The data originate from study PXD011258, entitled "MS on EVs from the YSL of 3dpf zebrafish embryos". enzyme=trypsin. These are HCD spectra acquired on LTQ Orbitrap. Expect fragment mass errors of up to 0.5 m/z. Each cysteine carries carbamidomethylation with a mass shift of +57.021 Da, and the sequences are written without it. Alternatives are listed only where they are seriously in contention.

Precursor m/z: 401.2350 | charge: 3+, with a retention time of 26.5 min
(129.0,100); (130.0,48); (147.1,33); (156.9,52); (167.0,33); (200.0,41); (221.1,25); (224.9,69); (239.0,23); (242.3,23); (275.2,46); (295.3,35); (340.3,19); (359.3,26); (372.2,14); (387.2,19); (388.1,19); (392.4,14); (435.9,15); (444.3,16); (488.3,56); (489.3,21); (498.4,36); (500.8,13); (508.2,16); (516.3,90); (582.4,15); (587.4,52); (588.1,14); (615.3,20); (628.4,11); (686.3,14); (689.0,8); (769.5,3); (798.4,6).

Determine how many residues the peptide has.
10 amino acid residues.

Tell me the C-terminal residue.
Lysine, i.e. K.

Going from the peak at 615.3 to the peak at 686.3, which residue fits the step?
The step is 71.0; alanine (A) has residue mass 71.0 and matches it.

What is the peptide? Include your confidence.
RETEVAQLKK (99%)

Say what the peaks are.
| m/z | ion |
|---|---|
| 516.3 | b4 or y4 |
| 488.3 | a4 |
| 587.4 | y5 |
| 275.2 | y2 |
| 498.4 | y4-18 |
| 147.1 | y1 |
| 359.3 | a3 |
| 615.3 | b5 |
| 387.2 | b3 |
| 686.3 | b6 |
| 798.4 | y7-17 |

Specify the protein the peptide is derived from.
Myosin-9 isoform X1 (myh9b, A0AC58J082), residues 1168 to 1177.

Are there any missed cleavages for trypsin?
Number missed: 2, directly after R1 and K9.

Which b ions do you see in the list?
b3, b5 and b6.

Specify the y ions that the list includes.
y1, y2 and y5.